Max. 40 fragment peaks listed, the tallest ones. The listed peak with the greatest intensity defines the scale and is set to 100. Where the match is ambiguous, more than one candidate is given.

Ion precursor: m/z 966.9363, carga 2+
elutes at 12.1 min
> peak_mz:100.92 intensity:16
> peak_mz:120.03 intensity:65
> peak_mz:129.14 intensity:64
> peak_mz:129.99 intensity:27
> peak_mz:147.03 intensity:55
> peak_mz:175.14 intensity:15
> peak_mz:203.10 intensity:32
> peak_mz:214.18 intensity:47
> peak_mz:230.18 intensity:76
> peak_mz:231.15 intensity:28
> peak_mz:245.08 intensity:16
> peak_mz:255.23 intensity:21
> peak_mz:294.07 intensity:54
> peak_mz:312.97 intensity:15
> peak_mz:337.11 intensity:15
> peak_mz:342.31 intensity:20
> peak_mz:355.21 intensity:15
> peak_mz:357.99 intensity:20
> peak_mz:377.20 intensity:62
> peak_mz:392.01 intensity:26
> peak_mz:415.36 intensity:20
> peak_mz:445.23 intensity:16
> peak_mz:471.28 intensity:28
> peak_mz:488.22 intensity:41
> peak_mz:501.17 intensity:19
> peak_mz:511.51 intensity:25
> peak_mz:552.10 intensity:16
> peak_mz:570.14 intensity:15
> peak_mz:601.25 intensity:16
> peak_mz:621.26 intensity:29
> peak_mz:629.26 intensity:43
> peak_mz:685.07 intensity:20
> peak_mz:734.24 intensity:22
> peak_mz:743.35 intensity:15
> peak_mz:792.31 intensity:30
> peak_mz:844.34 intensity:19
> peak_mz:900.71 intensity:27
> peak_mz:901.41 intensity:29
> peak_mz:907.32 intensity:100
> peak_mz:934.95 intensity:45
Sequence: DRTQQYDDLIDEFM[+15.9949]K
Est. probability: 99%
Other contenders: none
Chemical formula: C82H125N21O31S; Error: +0.5 ppm; Matched intensity: 34%; Bonds covered: 7 of 14; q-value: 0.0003
Fragment matches:
> peak_mz:100.92 intensity:16 ann:?
> peak_mz:120.03 intensity:65 ann:immonium F
> peak_mz:129.14 intensity:64 ann:?
> peak_mz:129.99 intensity:27 ann:?
> peak_mz:147.03 intensity:55 ann:y1
> peak_mz:175.14 intensity:15 ann:?
> peak_mz:203.10 intensity:32 ann:?
> peak_mz:214.18 intensity:47 ann:?
> peak_mz:230.18 intensity:76 ann:?
> peak_mz:231.15 intensity:28 ann:?
> peak_mz:245.08 intensity:16 ann:?
> peak_mz:255.23 intensity:21 ann:?
> peak_mz:294.07 intensity:54 ann:y2
> peak_mz:312.97 intensity:15 ann:?
> peak_mz:337.11 intensity:15 ann:?
> peak_mz:342.31 intensity:20 ann:?
> peak_mz:355.21 intensity:15 ann:b3-H2O
> peak_mz:357.99 intensity:20 ann:?
> peak_mz:377.20 intensity:62 ann:?
> peak_mz:392.01 intensity:26 ann:?
> peak_mz:415.36 intensity:20 ann:?
> peak_mz:445.23 intensity:16 ann:?
> peak_mz:471.28 intensity:28 ann:?
> peak_mz:488.22 intensity:41 ann:?
> peak_mz:501.17 intensity:19 ann:b4
> peak_mz:511.51 intensity:25 ann:?
> peak_mz:552.10 intensity:16 ann:y4-H2O
> peak_mz:570.14 intensity:15 ann:y4
> peak_mz:601.25 intensity:16 ann:a5
> peak_mz:621.26 intensity:29 ann:?
> peak_mz:629.26 intensity:43 ann:b5
> peak_mz:685.07 intensity:20 ann:?
> peak_mz:734.24 intensity:22 ann:?
> peak_mz:743.35 intensity:15 ann:?
> peak_mz:792.31 intensity:30 ann:b6
> peak_mz:844.34 intensity:19 ann:?
> peak_mz:900.71 intensity:27 ann:?
> peak_mz:901.41 intensity:29 ann:?
> peak_mz:907.32 intensity:100 ann:b7
> peak_mz:934.95 intensity:45 ann:?

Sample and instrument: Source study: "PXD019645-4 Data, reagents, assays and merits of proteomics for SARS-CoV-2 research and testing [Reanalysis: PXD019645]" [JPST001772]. Proteolytic enzyme: trypsin. Acquisition was done on Orbitrap Fusion Lumos. Low-resolution MS/MS; allow 0.5 m/z on fragment masses.